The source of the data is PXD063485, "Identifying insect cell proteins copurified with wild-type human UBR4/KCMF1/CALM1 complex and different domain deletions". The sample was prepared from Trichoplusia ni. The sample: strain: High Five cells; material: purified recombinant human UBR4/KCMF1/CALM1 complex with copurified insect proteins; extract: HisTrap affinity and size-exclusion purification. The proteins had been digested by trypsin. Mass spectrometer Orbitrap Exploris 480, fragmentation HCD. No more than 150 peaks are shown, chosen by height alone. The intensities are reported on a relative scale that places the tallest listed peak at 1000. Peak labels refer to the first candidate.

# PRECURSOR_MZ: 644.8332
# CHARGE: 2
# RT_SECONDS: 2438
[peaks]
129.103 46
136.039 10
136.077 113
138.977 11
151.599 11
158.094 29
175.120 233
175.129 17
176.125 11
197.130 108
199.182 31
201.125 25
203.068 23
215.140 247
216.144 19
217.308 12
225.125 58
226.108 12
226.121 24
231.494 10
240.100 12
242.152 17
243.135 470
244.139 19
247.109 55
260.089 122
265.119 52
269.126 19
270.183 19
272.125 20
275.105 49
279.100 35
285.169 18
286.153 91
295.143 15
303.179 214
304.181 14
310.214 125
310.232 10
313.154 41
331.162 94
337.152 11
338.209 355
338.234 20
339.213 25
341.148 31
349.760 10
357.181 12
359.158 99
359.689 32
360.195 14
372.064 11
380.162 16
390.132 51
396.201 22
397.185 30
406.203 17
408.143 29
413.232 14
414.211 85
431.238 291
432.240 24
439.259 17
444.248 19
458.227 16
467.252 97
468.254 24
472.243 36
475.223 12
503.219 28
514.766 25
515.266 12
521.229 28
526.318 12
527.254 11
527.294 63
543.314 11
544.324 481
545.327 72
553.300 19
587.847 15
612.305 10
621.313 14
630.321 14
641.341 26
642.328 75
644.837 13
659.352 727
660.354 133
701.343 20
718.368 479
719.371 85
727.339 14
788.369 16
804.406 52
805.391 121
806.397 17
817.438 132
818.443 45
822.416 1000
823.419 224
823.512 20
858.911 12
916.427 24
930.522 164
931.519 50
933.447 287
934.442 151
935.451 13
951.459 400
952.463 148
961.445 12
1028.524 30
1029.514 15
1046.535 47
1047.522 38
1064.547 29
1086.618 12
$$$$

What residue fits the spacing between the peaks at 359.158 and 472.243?
The residue matching the gap of 113.085 is leucine or isoleucine (L/I), residue mass 113.084.

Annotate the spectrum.
y1-17	158.094
y1	175.120
y1 iso1	176.125
b2	203.068
b3	260.089
internal-GVI	270.183
internal-DGV	272.125
y2-18	285.169
y2-17	286.153
y2	303.179
y2 iso1	304.181
internal-IVP	310.214
a4	331.162
b4-18	341.148
b4	359.158
y7^2+	359.689
a5	444.248
b5	472.243
b6-18	553.300
y6	621.313
parent^2+	644.837
y7-17	701.343
y7	718.368
y7 iso1	719.371
y8	817.438
y8 iso1	818.443
y9	930.522
y9 iso1	931.519
y11	1086.618

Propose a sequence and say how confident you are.
SDGVIVPGGFGQR 0.99

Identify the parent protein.
CTP synthase (LOC113507725, A0A7E5X1B5), residues 368 to 380.

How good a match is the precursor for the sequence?
Calculated m/z 644.8359 implies an error of -4.1 ppm.

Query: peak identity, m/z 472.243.
The peak at m/z 472.243 is the ion b5, which here means the first 5 residues (SDGVI), charge 1+.